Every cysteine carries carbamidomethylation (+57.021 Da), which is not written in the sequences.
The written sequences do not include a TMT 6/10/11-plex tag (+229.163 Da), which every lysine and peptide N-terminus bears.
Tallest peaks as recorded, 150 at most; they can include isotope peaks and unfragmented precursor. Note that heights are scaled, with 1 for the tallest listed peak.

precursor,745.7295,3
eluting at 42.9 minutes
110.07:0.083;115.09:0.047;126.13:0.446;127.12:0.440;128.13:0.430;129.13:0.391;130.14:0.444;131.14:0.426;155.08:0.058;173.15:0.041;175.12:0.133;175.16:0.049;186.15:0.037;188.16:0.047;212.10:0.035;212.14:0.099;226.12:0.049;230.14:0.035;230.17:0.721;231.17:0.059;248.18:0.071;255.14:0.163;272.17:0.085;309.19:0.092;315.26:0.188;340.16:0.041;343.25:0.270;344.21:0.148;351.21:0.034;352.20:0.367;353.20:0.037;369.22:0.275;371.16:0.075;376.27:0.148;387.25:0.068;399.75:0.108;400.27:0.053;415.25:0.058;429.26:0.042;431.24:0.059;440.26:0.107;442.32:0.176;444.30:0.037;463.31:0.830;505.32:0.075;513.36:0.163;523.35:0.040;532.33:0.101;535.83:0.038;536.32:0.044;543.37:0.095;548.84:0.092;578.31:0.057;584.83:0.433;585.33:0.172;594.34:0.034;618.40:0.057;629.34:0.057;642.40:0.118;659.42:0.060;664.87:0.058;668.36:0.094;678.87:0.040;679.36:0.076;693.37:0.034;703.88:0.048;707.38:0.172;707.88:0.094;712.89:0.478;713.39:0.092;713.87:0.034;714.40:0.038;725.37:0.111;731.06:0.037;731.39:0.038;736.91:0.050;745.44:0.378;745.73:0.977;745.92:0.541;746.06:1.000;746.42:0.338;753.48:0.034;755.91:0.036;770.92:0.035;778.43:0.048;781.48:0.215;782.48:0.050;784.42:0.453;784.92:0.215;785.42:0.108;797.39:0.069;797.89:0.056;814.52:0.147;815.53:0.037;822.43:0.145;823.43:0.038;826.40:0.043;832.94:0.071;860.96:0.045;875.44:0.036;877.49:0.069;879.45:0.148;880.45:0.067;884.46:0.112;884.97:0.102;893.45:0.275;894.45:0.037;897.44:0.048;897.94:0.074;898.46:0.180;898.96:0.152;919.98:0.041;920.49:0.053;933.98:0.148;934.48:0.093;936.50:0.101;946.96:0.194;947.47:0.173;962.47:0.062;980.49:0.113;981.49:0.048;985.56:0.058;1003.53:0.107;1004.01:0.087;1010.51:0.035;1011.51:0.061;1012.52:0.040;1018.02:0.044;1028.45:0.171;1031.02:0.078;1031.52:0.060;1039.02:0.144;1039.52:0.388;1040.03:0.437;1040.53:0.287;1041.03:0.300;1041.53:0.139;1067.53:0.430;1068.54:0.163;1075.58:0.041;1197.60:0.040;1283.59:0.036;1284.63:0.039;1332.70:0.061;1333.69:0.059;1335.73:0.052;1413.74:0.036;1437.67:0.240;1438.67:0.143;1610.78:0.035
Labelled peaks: 175.12 = y1 +R, 272.17 = y2 +P, 369.22 = y3 +P, 440.26 = y4 +A, 668.36 = y6 +PM, 725.37 = y7 +G, 822.43 = y8 +P, 879.45 = y9 +G, 980.49 = y10 +T, 1067.53 = y11 +S, 1283.59 = y13 +TN[Deamidated], 1437.67 = y15 +PG, 797.39 = y16^2 +R, 897.44 = y18^2 +AE, 946.96 = y19^2 +V, 343.25 = b1 +I, 442.32 = b2 +V, 513.36 = b3 +A, 642.40 = b4 +E, 399.75 = b5^2 +R, 584.83 = b9^2, 678.87 = b11^2 +ST, 707.38 = b12^2 +G, 755.91 = b13^2 +P, 784.42 = b14^2 +G, 832.94 = b15^2 +P, 898.46 = b16^2 +M, 933.98 = b17^2 +A, 255.14 = y2-NH3, 351.21 = y3-H2O, 352.20 = y3-NH3, 781.48 = b5-NH3, 315.26 = a1, 745.73 = p^3, 155.08 = internal PG, 212.10 = internal GPG, 371.16 = internal PGTN[Deamidated], 230.17 = tag ion, 126.13 = reporter ion, 127.12 = reporter ion, 128.13 = reporter ion, 129.13 = reporter ion, 130.14 = reporter ion, 131.14 = reporter ion, 231.17 = tag ion M+1, 353.20 = y3-NH3 M+1, 585.33 = b9^2 M+1, 707.88 = b12^2 M+1, 746.06 = p^3 M+1, 782.48 = b5-NH3 M+1, 784.92 = b14^2 M+1, 785.42 = b14^2 M+2, 797.89 = y16^2 M+1, 823.43 = y8 M+1, 880.45 = y9 M+1, 897.94 = y18^2 M+1, 898.96 = b16^2 M+1, 934.48 = b17^2 M+1, 947.47 = y19^2 M+1, 981.49 = y10 M+1, 1068.54 = y11 M+1, 1438.67 = y15 M+1
Ranked matches:
- IVAERPGTN[Deamidated]STGPGPMAPPR (98%)
Mods: deamidation on N9 | Formula: C93[13C]4H160N27[15N]O30S | Calculated monoisotopic mass: 2234.1680 Da | Mass error: -0.6 ppm | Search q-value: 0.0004 | Protein's organism: Mus musculus | Measured neutral mass: 2234.167 Da | Order not shown by the fragments: P6-G7, T8-N9

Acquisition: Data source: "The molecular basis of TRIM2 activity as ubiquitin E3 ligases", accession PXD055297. The study's record names Homo sapiens and Mus musculus. Conditions of this sample: method: TMT isobaric labelling, high pH reversed-phase fractionation, nanoLC-MS/MS DDA; fraction: fraction 10. Proteolysis was carried out with trypsin. Fragmentation type: HCD.